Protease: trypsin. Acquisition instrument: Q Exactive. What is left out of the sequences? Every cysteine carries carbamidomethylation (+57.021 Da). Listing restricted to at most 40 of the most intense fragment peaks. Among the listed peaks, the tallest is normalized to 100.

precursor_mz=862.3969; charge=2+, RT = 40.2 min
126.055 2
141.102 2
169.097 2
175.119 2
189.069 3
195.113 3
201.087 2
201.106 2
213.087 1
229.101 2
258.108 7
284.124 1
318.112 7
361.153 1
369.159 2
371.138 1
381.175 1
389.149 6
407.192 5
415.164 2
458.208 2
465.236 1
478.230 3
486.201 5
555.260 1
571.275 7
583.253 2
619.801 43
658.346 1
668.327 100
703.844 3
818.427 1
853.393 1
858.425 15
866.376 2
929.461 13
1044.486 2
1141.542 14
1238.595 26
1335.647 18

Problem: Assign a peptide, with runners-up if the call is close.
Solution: {"MGEAPPPDAPGCAGAVAR": "99%"}

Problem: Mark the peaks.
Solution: 175.119 is y1+, 858.425 is y9+, 929.461 is y10+, 465.236 is y10++, 1044.486 is y11+, 1141.542 is y12+, 571.275 is y12++, 1238.595 is y13+, 619.801 is y13++, 1335.647 is y14+, 668.327 is y14++, 703.844 is y15++, 189.069 is b2+, 318.112 is b3+, 389.149 is b4+, 486.201 is b5+, 583.253 is b6+, 866.376 is b9+, 371.138 is b4-H2O+, 361.153 is a4+, 458.208 is a5+, 555.260 is a6+, 853.393 is p-H2O++, 141.102 is int AP-CO, 169.097 is int AP, 195.113 is int PP, 201.087 is int EA, 213.087 is int PD, 258.108 is int GEA, 284.124 is int PDA, 381.175 is int PPDA, 407.192 is int PPPD, 478.230 is int PPPDA

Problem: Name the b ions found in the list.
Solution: b2, b3, b4, b5, b6 and b9.

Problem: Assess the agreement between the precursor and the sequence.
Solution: Error in ppm: -1.5 (calculated m/z 862.3982).

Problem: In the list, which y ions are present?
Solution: y1, y9, y10, y11, y12, y13, y14 and y15.